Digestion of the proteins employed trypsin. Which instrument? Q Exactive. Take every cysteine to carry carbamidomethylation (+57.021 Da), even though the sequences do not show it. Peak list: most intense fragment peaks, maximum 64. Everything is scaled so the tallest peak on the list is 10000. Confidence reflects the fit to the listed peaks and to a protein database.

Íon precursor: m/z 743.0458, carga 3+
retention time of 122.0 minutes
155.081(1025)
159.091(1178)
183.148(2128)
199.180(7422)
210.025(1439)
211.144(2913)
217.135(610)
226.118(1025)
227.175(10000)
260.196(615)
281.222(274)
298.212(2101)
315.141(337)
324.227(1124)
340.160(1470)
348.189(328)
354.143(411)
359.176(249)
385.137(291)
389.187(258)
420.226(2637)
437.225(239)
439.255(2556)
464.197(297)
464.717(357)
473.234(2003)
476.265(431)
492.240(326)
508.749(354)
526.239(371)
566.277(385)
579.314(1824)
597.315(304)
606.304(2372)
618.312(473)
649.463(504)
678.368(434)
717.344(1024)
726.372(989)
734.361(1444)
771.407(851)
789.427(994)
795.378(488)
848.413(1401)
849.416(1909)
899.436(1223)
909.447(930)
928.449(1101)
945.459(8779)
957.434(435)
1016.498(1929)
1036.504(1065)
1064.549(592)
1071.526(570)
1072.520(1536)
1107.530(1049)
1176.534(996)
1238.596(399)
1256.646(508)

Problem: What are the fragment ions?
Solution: {"W immonium": 159.091, "int(PL-CO)": 183.148, "a2": 199.180, "int(PL)": 211.144, "b2": 227.175, "y2": 260.196, "int(PLL)": 324.227, "int(PNQ)": 340.160, "y5-NH3(2+)": 359.176, "y3": 420.226, "int(PLLD)": 439.255, "y7-NH3(2+)": 464.717, "y7(2+)": 473.234, "y8(2+)": 508.749, "int(PNQW)": 526.239, "y4": 606.304, "b6": 649.463, "y5-NH3": 717.344, "y5": 734.361, "y6": 848.413, "y7": 945.459, "y8": 1016.498, "y9": 1176.534}

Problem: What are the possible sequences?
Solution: LLVPLLDGTECAPNQWCLK (0.99)

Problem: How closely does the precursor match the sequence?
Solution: That is an error of -1.0 ppm, since the calculated m/z is 743.0465.

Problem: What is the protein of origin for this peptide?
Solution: A disintegrin and metalloproteinase with thrombospondin motifs 13 (adamts13, A0A1S3NJZ7), residues 475 to 493.